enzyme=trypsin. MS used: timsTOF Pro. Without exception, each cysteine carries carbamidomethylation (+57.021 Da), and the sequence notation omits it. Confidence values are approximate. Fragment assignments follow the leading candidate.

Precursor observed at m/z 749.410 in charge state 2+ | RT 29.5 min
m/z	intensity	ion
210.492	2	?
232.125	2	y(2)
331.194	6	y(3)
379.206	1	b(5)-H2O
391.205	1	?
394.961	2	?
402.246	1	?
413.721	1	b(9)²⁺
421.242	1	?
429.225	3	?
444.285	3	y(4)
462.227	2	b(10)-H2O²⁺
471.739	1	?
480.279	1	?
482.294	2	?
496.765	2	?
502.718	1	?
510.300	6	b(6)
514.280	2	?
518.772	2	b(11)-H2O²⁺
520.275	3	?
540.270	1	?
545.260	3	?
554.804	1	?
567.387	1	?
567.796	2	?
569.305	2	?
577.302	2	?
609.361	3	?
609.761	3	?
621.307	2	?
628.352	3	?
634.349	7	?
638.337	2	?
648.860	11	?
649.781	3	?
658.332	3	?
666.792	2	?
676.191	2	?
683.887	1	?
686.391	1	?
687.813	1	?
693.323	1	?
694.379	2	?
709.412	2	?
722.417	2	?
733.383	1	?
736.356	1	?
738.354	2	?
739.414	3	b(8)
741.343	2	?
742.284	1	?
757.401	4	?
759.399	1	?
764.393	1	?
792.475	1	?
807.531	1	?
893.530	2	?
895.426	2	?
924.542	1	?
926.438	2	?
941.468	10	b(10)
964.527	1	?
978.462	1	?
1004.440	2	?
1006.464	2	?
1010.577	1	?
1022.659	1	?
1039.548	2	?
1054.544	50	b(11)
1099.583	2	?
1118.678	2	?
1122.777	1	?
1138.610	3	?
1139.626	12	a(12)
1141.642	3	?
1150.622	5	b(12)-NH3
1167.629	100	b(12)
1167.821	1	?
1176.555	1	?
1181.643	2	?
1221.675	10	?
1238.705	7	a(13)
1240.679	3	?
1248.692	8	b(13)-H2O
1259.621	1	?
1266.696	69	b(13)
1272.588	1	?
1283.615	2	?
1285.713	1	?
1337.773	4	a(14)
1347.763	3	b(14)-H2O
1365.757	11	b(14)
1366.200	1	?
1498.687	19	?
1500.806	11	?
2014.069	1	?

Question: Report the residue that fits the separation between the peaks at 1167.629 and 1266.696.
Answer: For a gap of 99.067, the match is valine (V), with residue mass 99.068.

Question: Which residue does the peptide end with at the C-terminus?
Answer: Asparagine, N.

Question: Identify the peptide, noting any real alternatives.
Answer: KGGPGITQSDLLVVN, secure, 99%

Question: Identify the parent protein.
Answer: CobW/HypB/UreG nucleotide-binding domain-containing protein (PDIGIT_LOCUS1307, A0A9W4XKB5), residues 237 to 251.

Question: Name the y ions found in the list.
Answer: y2, y3 and y4.

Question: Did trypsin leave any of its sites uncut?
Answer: missed=1; after K1.

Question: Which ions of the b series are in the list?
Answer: b6, b8, b9, b10, b11, b12, b13 and b14.